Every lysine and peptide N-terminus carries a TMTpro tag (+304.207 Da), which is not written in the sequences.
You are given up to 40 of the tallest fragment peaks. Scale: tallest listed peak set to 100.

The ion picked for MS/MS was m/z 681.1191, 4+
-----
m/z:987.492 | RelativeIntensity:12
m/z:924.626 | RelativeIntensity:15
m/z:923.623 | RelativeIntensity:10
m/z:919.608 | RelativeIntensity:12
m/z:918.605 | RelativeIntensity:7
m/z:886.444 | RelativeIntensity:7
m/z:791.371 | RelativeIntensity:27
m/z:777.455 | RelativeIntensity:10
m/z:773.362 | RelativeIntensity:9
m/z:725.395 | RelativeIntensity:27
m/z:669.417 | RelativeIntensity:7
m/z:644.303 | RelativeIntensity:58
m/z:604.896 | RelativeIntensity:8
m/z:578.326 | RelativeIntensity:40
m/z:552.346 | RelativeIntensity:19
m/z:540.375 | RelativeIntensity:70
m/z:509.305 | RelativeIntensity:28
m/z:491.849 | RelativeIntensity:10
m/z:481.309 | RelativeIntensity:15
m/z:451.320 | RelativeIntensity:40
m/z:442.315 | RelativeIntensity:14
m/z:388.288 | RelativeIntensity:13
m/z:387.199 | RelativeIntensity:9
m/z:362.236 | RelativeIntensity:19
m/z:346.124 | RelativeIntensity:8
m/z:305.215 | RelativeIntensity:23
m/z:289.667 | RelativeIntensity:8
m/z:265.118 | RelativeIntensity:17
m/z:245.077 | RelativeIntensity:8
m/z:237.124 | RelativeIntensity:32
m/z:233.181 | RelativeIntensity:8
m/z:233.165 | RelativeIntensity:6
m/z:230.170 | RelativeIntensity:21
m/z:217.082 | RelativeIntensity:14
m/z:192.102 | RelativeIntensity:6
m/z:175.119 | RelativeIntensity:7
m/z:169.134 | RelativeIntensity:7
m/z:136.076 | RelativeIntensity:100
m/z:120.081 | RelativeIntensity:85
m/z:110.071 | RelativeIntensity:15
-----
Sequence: GFC[+31.9898]FITYTDEEPVKK
Confidence: probable, 90%
Modifications: dioxidation on C3
Elemental formula: C106[13C]21H196N20[15N]6O36S
Monoisotopic mass: 2720.4553 Da
Mass error: -2.9 ppm
Explained intensity: 73%
Backbone bonds with an ion: 11 of 14
Source protein: Heterogeneous nuclear ribonucleoprotein D-like (HNRNPDL, O14979)
Organism: Homo sapiens
Precursor neutral mass: 2720.447 Da
Order not shown by the fragments: I5-Y7, T8-D9
Peak annotations:
| m/z | ion |
|---|---|
| 451.320 | y1 |
| 442.315 | y2++ |
| 491.849 | y3++ |
| 540.375 | y4++ |
| 604.896 | y5++ |
| 669.417 | y6++ |
| 777.455 | y8++ |
| 362.236 | b1 |
| 509.305 | b2 |
| 644.303 | b3 |
| 791.371 | b4 |
| 773.362 | b4-H2O |
| 886.444 | b5-H2O |
| 987.492 | b6-H2O |
| 481.309 | a2 |
| 217.082 | int TD |
| 237.124 | int TY-CO |
| 245.077 | int DE |
| 265.118 | int TY |
| 346.124 | int TDE |
| 120.081 | Imm-F |
| 136.076 | Imm-Y |
| 305.215 | intact tag |

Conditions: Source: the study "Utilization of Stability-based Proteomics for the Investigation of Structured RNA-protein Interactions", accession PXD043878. Taxon: Homo sapiens. The sample: strain: LNCaP; material: nuclear lysate. Proteins were digested with trypsin. Acquisition details: instrument Orbitrap Exploris 480, fragmentation HCD.